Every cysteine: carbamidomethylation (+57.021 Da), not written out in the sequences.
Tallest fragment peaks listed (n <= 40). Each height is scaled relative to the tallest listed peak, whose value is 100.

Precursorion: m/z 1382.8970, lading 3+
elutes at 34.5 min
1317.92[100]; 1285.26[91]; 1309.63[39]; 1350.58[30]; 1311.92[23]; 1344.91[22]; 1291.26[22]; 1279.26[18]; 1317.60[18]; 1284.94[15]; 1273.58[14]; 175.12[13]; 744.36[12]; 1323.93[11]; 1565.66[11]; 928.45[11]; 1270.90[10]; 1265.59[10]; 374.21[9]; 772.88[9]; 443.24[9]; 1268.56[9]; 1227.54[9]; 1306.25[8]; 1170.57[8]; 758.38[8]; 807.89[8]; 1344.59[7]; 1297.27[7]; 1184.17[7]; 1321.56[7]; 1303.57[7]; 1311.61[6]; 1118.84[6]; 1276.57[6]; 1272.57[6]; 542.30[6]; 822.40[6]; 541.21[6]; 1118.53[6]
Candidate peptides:
1) TGGIGDSRPPSFHPHAGGGS[+79.9663]QENLDNDTETDS[+79.9663]LVS[+79.9663]AQR: tentative
2) TGGIGDSRPPSFHPHAGGGS[+79.9663]QENLDNDTET[+79.9663]DSLVS[+79.9663]AQR: doubtful
3) TGGIGDSRPPSFHPHAGGGSQENLDNDT[+79.9663]ETDS[+79.9663]LVS[+79.9663]AQR: doubtful
4) TGGIGDSRPPSFHPHAGGGS[+79.9663]QENLDNDT[+79.9663]ETDSLVS[+79.9663]AQR: doubtful
These differ only in where the modification sits.
Measured neutral mass: 4145.669 Da
Assignments for the leading candidate: 175.12 y1 | 374.21 y3 | 443.24 y4-H3PO4 | 541.21 y4 | 542.30 y5-H3PO4 | 744.36 b8 | 807.89 b16 2+ | 1268.56 y11-H3PO4 | 1309.63 b13

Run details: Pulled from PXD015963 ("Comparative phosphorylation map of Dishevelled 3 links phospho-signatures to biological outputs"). Sample source (organism): Homo sapiens. The study maps phosphorylation of human DVL3 induced by eight kinases (CK1ε, NEK2, PLK1, CK2α, RIPK4, PKCδ, TTBK2, Aurora A) to link phospho-signatures to function. FLAG-DVL3 was overexpressed in HEK293T cells alone (two controls per experiment) or with one kinase in three independent experiments. Immunoprecipitated DVL3 was analysed both unenriched (site occupancy) and after TiO2 phosphopeptide enrichment. Conditions of this sample: strain: HEK293T; material: cells, anti-FLAG immunoprecipitate (DVL3 gel band); genotype: FLAG-DVL3 overexpression; treatment: RIPK4 co-expression; extract: TiO2 phosphopeptide enrichment. Proteins were subjected to digestion with trypsin. How were the spectra acquired? On LTQ Orbitrap Elite, using HCD.